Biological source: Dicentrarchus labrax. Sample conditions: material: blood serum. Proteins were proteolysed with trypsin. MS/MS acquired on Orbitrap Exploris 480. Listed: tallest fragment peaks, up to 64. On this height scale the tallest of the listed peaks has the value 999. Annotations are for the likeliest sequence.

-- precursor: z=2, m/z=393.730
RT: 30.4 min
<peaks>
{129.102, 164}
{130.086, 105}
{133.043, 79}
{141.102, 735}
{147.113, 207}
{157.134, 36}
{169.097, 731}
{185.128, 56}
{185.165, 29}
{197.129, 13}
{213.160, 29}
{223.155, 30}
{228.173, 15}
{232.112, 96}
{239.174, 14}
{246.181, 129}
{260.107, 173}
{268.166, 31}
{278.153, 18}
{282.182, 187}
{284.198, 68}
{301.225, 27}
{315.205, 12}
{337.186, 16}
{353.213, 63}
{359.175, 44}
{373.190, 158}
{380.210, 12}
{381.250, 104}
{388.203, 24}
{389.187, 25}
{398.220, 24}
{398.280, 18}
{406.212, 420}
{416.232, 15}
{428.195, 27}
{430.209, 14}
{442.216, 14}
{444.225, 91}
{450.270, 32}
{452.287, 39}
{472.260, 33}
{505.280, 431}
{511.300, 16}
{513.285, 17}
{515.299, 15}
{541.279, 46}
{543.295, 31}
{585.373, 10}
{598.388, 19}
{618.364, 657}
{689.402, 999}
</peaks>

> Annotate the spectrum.
y1-H2O at 129.102; y1-NH3 at 130.086; imm. C(cam) at 133.043; a2 at 141.102; y1 at 147.113; internal AI-CO at 157.134; b2 at 169.097; internal AI at 185.128; internal IV-CO at 185.165; internal IV at 213.160; y2-H2O at 228.173; internal VC[+57.0215]-CO at 232.112; y2 at 246.181; internal VC[+57.0215] at 260.107; b3 at 282.182; internal AIV at 284.198; internal VC[+57.0215]V at 359.175; internal IVC[+57.0215] at 373.190; b4 at 381.250; y3-H2O at 388.203; y3-NH3 at 389.187; y3 at 406.212; internal AIVC[+57.0215] at 444.225; internal IVC[+57.0215]V at 472.260; y4 at 505.280; a5 at 513.285; b5 at 541.279; y5 at 618.364; y6 at 689.402

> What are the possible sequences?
{"PAIVC[+57.0215]VK": "very high, 99%"}

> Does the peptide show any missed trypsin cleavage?
Missed cleavages: none.

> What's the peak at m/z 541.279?
The ion observed at m/z 541.279 is b5. It represents the first 5 residues (PAIVC), charge 1+.